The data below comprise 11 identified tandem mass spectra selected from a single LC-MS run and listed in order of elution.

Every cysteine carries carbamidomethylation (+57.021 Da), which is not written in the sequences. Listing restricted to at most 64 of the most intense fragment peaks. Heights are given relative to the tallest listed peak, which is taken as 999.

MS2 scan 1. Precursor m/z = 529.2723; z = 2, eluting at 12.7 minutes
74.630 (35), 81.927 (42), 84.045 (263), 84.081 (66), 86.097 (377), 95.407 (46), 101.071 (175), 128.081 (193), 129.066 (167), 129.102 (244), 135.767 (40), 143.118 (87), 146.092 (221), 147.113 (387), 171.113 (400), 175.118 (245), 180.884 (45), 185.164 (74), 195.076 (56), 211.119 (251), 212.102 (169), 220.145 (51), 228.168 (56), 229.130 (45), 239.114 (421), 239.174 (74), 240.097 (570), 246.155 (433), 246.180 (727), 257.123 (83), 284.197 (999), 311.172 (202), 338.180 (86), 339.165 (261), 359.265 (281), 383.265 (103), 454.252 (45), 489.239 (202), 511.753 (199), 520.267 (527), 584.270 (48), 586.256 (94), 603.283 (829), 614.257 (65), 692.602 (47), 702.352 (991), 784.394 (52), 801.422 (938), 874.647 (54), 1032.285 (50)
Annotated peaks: 175.12 y1, 246.16 y2, 489.24 y4, 603.28 y5, 702.35 y6, 801.42 y7, 257.12 b2, 586.26 y5-NH3, 784.39 y7-NH3, 239.11 b2-H2O, 240.10 b2-NH3, 338.18 b3-H2O, 339.17 b3-NH3, 101.07 a1, 229.13 a2, 520.27 parent-H2O²⁺, 84.05 E-H2O immonium
Peptide candidates:
1. QQVVNNEAR	0.99
Modifications: none
Calculated mass: 1056.5312 Da
Mass error: -1.1 ppm
Backbone bonds with an ion: 6 of 8
Organism: Mytilus edulis
Measured neutral mass: 1056.530 Da

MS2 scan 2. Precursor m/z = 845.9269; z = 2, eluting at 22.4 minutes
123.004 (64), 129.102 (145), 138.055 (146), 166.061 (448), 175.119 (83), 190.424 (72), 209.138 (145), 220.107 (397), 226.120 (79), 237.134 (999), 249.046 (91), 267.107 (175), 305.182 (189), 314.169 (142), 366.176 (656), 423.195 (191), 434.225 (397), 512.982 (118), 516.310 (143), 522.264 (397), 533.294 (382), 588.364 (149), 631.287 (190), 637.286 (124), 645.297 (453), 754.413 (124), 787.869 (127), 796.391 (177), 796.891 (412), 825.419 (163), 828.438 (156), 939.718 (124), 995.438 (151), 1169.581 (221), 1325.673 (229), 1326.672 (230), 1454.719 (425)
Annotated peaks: 516.31 y5, 754.41 y7, 1169.58 y11, 1325.67 y13, 1454.72 y14, 796.39 y15²⁺, 237.13 b2, 366.18 b3, 423.20 b4, 522.26 b5, 645.30 b12²⁺, 129.10 y1-H2O, 787.87 y15-NH3²⁺, 209.14 a2, 267.11 internal-HE, 1326.67 y13 13C
Peptide candidates:
1. VHEGVNETATHNALAK	0.99
Modifications: none
Calculated mass: 1689.8434 Da
Mass error: -2.5 ppm
Backbone bonds with an ion: 8 of 15
Organism: Mytilus edulis
Measured neutral mass: 1689.839 Da

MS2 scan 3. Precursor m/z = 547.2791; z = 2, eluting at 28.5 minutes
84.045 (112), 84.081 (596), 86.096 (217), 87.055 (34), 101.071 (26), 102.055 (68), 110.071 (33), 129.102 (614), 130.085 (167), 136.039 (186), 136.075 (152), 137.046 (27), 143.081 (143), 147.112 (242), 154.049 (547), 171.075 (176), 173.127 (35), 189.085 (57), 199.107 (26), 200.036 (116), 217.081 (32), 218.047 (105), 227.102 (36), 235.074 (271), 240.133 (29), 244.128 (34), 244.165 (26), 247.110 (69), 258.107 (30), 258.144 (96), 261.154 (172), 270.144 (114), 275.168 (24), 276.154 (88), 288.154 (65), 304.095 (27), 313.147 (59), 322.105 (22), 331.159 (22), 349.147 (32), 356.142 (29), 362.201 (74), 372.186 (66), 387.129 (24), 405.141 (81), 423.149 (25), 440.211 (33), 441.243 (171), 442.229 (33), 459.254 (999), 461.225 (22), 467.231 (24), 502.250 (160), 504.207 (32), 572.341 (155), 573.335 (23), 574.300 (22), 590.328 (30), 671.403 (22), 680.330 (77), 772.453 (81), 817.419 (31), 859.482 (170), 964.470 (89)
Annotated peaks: 147.11 y1, 261.15 y2, 362.20 y3, 459.25 y4, 572.34 y5, 671.40 y6, 772.45 y7, 859.48 y8, 235.07 b2, 322.11 b3, 423.15 b4, 129.10 y1-H2O, 130.09 y1-NH3, 244.13 y2-NH3, 441.24 y4-H2O, 442.23 y4-NH3, 171.08 b2-CH4SO, 258.11 b3-CH4SO, 304.10 b3-H2O, 405.14 b4-H2O, 504.21 b5-H2O, 189.09 internal-ST, 199.11 internal-PT, 270.14 internal-STV-H2O, 288.15 internal-STV, 313.15 internal-PTN, 84.08 K-NH3 immonium, 86.10 L/I immonium, 87.06 N immonium
Peptide candidates:
1. SM(+15.99)STVIPTNK	0.99
Modifications: oxidation on M2
Calculated mass: 1092.5485 Da
Mass error: -4.4 ppm
Backbone bonds with an ion: 8 of 9
Organism: Mytilus edulis
Measured neutral mass: 1092.544 Da

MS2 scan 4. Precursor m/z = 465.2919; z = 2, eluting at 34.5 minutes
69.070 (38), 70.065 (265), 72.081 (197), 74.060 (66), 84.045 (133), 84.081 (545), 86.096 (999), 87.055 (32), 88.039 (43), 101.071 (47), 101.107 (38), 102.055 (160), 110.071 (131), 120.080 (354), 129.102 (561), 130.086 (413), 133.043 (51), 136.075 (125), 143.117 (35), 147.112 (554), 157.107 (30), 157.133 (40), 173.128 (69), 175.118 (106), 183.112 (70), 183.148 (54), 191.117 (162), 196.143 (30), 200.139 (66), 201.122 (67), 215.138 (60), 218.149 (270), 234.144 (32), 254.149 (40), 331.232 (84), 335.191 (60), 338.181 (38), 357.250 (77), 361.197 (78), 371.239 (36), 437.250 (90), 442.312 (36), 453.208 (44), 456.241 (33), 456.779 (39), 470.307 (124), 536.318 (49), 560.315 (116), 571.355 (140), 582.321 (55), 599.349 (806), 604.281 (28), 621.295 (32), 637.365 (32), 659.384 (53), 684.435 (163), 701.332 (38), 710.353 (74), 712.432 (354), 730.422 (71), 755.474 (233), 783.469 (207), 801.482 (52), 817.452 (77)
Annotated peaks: 147.11 y1, 218.15 y2, 331.23 y3, 371.24 b3, 470.31 b4, 599.35 b5, 712.43 b6, 783.47 b7, 129.10 y1-H2O, 130.09 y1-NH3, 200.14 y2-H2O, 201.12 y2-NH3, 582.32 b5-NH3, 442.31 a4, 571.36 a5, 684.44 a6, 755.47 a7, 456.78 parent-NH3²⁺, 215.14 internal-LT, 72.08 V immonium, 74.06 T immonium, 84.05 E-H2O immonium, 84.08 K-NH3 immonium, 86.10 L/I immonium, 101.11 K immonium, 102.06 E immonium
Peptide candidates:
1. RLTVELAK	0.99
Modifications: none
Calculated mass: 928.5706 Da
Mass error: -1.4 ppm
Backbone bonds with an ion: 5 of 7
Measured neutral mass: 928.569 Da

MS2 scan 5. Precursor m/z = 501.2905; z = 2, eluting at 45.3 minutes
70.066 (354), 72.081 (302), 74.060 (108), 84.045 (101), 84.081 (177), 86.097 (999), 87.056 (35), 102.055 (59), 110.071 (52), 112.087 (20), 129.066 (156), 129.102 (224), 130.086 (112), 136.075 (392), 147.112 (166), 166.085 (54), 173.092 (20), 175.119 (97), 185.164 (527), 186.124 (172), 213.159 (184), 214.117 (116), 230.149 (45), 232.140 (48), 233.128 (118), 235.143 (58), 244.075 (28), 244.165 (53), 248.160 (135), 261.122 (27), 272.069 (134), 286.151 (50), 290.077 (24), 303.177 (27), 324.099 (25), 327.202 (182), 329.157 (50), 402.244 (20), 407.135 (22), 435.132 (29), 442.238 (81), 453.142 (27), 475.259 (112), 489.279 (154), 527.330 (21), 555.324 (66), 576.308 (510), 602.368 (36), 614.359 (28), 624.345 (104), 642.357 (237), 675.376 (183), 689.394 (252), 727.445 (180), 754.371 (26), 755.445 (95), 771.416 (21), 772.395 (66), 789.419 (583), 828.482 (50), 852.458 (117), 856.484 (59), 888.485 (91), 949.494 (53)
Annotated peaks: 175.12 y1, 232.14 y2, 303.18 y3, 402.24 y4, 489.28 y5, 576.31 y6, 675.38 y7, 789.42 y8, 888.49 y9, 213.16 b2, 327.20 b3, 286.15 y3-NH3, 771.42 y8-H2O, 772.40 y8-NH3, 185.16 a2, 129.07 internal-AG, 186.12 internal-VN-CO, 214.12 internal-VN, 72.08 V immonium, 86.10 L/I immonium, 87.06 N immonium, 112.09 R-NH3 immonium
Peptide candidates:
1. IVNVSSVAGR	0.99
Modifications: none
Calculated mass: 1000.5665 Da
Mass error: -0.1 ppm
Backbone bonds with an ion: 9 of 9
Organism: Mytilus edulis
Measured neutral mass: 1000.566 Da

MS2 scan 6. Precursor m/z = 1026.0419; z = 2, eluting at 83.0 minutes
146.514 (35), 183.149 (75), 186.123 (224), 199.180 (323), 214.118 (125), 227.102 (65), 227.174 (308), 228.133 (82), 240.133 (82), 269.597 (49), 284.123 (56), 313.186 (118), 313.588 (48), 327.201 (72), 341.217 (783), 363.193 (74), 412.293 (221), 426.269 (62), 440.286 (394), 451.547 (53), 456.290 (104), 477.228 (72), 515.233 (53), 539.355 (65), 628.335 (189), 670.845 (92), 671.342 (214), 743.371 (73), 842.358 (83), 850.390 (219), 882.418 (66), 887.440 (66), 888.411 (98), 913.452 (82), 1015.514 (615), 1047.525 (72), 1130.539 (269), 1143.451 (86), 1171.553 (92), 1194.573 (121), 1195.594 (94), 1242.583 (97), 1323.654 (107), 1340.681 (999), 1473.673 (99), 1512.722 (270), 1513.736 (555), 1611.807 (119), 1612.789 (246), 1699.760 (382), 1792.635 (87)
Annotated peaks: 363.19 y3, 477.23 y4, 1015.51 y9, 1130.54 y10, 1340.68 y12, 670.85 y12²⁺, 1512.72 y14, 1611.81 y15, 227.17 b2, 341.22 b3, 440.29 b4, 539.36 b5, 1323.65 y12-NH3, 199.18 a2, 412.29 a4, 186.12 internal-NV-CO, 214.12 internal-NV, 228.13 internal-IN, 313.19 internal-NVV, 327.20 internal-INV, 426.27 internal-INVV
Peptide candidates:
1. IINVVGDPIDERGPVNTDK	0.99
Modifications: none
Calculated mass: 2050.0695 Da
Mass error: -0.1 ppm
Backbone bonds with an ion: 9 of 18
Measured neutral mass: 2050.069 Da

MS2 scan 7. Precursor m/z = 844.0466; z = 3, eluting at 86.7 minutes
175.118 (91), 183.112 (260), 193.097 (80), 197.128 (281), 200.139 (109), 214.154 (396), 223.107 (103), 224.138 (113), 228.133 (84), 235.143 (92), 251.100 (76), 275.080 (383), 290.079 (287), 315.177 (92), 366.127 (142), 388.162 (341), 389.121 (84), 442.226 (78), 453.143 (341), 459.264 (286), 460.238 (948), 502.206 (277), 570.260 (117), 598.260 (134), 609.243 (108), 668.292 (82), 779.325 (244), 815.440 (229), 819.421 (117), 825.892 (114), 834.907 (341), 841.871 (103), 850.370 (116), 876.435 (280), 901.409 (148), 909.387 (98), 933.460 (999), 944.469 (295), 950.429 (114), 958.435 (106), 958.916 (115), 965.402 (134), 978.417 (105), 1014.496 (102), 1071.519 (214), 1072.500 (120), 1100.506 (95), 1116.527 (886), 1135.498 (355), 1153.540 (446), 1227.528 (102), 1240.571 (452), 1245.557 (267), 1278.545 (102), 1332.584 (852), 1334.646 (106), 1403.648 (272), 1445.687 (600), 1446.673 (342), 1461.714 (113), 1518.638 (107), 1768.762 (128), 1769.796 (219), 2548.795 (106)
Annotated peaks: 460.24 y4, 819.42 y8, 876.44 y9, 933.46 y10, 1153.54 y12, 1240.57 y13, 1403.65 y14, 1768.76 y17, 958.44 y18²⁺, 228.13 b2, 388.16 b3, 502.21 b4, 442.23 y4-H2O, 598.26 b5-NH3, 200.14 a2, 366.13 internal-SYD, 389.12 internal-NCN
Peptide candidates:
1. INCNIFSYDYSGYGGSSGKPSEK	0.99
Modifications: only the fixed ones
Calculated mass: 2529.1118 Da
Mass error: +2.4 ppm
Backbone bonds with an ion: 12 of 22
Organism: Mytilus edulis
Measured neutral mass: 2529.118 Da

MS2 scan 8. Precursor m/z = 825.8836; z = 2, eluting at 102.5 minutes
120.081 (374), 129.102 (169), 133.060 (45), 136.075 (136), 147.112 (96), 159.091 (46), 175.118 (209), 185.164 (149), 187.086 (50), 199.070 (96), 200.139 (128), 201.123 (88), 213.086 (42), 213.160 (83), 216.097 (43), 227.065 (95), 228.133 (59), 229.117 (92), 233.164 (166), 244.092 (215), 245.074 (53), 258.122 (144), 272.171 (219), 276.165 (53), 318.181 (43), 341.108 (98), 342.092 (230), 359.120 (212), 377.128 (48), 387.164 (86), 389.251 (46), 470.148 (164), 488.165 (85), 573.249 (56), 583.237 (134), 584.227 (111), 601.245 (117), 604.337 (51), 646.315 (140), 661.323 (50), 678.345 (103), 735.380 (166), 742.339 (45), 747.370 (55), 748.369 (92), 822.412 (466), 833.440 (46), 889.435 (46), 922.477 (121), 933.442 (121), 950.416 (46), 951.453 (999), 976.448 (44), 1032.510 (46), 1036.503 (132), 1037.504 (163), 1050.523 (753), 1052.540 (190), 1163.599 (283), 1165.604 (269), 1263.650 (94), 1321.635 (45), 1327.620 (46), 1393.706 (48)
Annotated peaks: 175.12 y1, 276.17 y2, 389.25 y3, 604.34 y5, 735.38 y6, 822.41 y7, 951.45 y8, 1050.52 y9, 1163.60 y10, 245.07 b2, 488.17 b4, 601.25 b5, 933.44 y8-H2O, 1032.51 y9-H2O, 227.07 b2-H2O, 342.09 b3-H2O, 470.15 b4-H2O, 583.24 b5-H2O, 584.23 b5-NH3, 573.25 a5, 185.16 internal-LV-CO, 201.12 internal-VE-CO, 213.16 internal-LV, 216.10 internal-NT, 229.12 internal-VE, 244.09 internal-DQ, 359.12 internal-DDQ
Peptide candidates:
1. EDDQLVESMNTLTR	0.99
Modifications: none
Calculated mass: 1649.7567 Da
Mass error: -2.4 ppm
Backbone bonds with an ion: 10 of 13
Measured neutral mass: 1649.753 Da

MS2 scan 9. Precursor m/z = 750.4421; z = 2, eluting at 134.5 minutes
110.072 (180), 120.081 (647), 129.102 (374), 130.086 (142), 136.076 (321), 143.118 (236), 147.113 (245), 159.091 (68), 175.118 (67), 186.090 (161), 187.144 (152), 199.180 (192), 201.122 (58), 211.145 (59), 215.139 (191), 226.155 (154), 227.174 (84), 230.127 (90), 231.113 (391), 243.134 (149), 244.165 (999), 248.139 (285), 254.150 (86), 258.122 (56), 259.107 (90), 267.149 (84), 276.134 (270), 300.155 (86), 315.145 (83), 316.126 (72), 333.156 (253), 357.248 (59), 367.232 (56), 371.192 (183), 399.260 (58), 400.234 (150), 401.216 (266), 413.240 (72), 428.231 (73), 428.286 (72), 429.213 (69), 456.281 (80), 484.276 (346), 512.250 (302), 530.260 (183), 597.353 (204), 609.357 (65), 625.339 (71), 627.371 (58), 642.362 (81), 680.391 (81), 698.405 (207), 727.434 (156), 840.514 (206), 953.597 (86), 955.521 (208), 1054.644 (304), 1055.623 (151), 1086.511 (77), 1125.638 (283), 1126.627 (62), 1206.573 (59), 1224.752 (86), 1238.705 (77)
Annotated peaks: 147.11 y1, 244.17 y2, 357.25 y3, 428.29 y4, 727.43 y7, 840.51 y8, 953.60 y9, 1054.64 y10, 1224.75 y12, 276.13 b2, 333.16 b3, 129.10 y1-H2O, 130.09 y1-NH3, 226.16 y2-H2O, 258.12 b2-H2O, 259.11 b2-NH3, 315.15 b3-H2O, 316.13 b3-NH3, 428.23 b4-H2O, 429.21 b4-NH3, 530.26 b5-NH3, 642.36 b6-H2O, 955.52 b9-H2O, 1125.64 b11-H2O, 1126.63 b11-NH3, 1238.71 b12-H2O, 248.14 a2, 187.14 internal-IT-CO, 199.18 internal-IL-CO, 211.15 internal-IP, 215.14 internal-IT, 227.17 internal-IL, 300.16 internal-AEV, 371.19 internal-AEVA, 399.26 internal-TILA, 413.24 internal-LAEV, 120.08 F immonium
Peptide candidates:
1. QFGITILAEVAIPK	0.99
Modifications: none
Calculated mass: 1498.8759 Da
Mass error: -4.2 ppm
Backbone bonds with an ion: 10 of 13
Organism: Mytilus edulis
Measured neutral mass: 1498.870 Da

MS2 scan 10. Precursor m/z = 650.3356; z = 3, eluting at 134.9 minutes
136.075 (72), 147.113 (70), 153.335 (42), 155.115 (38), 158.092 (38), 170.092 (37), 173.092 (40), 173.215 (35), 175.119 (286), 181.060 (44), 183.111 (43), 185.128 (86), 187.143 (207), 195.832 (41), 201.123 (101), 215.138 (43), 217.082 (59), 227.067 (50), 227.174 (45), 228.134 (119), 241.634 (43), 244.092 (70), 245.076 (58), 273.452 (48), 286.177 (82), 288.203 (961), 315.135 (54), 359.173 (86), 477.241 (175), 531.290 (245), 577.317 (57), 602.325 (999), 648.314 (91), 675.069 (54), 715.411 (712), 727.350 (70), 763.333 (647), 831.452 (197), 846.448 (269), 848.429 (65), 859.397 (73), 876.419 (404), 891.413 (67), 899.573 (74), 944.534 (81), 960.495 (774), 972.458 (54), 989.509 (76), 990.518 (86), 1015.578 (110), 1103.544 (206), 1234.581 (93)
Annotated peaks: 175.12 y1, 288.20 y2, 531.29 y4, 602.33 y5, 715.41 y6, 846.45 y7, 960.50 y8, 648.31 b5, 763.33 b6, 876.42 b7, 989.51 b8, 1103.54 b9, 1234.58 b10, 158.09 y1-NH3, 170.09 b3-H2O²⁺, 859.40 b7-NH3, 848.43 a7, 185.13 internal-IA, 227.17 internal-II, 228.13 internal-IN, 244.09 internal-QD, 359.17 internal-INM, 136.08 Y immonium, 990.52 b8 13C
Peptide candidates:
1. KNNYQDIINMIAQDIR	0.99
Modifications: none
Calculated mass: 1947.9836 Da
Mass error: +0.7 ppm
Backbone bonds with an ion: 10 of 15
Organism: Mytilus edulis
Measured neutral mass: 1947.985 Da

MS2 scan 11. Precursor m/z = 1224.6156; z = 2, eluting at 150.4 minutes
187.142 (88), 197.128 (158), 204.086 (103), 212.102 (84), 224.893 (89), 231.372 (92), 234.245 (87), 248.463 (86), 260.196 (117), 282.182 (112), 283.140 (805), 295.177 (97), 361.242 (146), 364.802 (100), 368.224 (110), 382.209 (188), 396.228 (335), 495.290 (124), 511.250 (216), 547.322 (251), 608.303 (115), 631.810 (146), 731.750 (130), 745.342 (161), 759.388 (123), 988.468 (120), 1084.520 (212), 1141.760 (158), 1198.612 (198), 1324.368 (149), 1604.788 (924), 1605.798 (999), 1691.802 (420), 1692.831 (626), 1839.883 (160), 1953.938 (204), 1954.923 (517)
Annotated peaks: 260.20 y2, 361.24 y3, 547.32 y4, 1084.52 y9, 1604.79 y13, 1691.80 y14, 1953.94 y16, 197.13 b2, 382.21 b4, 495.29 b5, 283.14 internal-PGQ, 511.25 internal-PGQID, 1605.80 y13 13C
Peptide candidates:
1. VPGQIDFSPYFLTSSFDWTIK	0.90
Modifications: none
Calculated mass: 2447.2049 Da
Mass error: +4.8 ppm
Backbone bonds with an ion: 9 of 20
Measured neutral mass: 2447.217 Da

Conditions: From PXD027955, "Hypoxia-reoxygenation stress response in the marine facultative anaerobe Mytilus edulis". The sample derives from Mytilus edulis. Sample conditions: material: digestive gland mitochondria; extract: phosphoprotein enrichment; treatment: hypoxia-reoxygenation (10 min anoxia, 15 min reoxygenation). Digestion was done with trypsin. The instrument in this experiment was Q Exactive.